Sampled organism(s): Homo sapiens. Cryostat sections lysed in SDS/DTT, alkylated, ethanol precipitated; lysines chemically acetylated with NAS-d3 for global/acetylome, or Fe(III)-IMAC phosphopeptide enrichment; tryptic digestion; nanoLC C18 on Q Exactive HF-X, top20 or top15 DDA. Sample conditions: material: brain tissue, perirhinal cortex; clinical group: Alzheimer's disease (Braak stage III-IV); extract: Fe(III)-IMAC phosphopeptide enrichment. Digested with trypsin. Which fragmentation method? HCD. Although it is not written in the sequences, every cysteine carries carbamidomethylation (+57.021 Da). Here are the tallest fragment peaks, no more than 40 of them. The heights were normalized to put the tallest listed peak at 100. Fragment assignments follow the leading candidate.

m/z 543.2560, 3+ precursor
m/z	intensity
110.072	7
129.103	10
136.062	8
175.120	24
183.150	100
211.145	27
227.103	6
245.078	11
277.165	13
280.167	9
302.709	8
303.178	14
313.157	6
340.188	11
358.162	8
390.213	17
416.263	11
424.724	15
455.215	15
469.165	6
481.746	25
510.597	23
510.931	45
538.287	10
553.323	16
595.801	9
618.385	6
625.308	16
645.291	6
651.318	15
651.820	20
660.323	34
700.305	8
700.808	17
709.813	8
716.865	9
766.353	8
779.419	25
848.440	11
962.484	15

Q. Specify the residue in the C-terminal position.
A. That is arginine (R).

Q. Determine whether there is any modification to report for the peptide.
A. Yes: phosphorylation on S7.

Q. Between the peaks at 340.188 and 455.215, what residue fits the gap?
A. Subtraction gives 115.027, which matches the residue mass of aspartate (D) (115.027).

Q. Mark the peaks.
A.
mz,ion
175.12,y1 +R
303.18,y2 +Q
416.26,y3 +I
553.32,y4 +H
277.17,y4^2
779.42,y6 +PE
390.21,y6^2
211.15,b2 +PI
340.19,b3 +E
455.22,b4 +D
848.44,y7-98
424.72,y7-98^2
962.48,y8-98
481.75,y8-98^2
538.29,y9-98^2
595.80,y10-98^2
660.32,y11-98^2
700.31,y11-18^2
716.87,y12-98^2
183.15,a2
510.60,precursor-98^3
227.10,internal-PE
245.08,internal-ED
358.16,internal-IED
110.07,Imm-H

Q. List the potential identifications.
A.
- PIEDINS[+79.9663]PEHIQR, 0.99

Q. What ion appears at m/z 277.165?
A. The peak at m/z 277.165 comes from y4^2, that is, the last 4 residues (HIQR), charge 2+.

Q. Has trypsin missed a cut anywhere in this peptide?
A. Missed cleavages: none.

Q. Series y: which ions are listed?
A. y1, y2, y3, y4 and y6.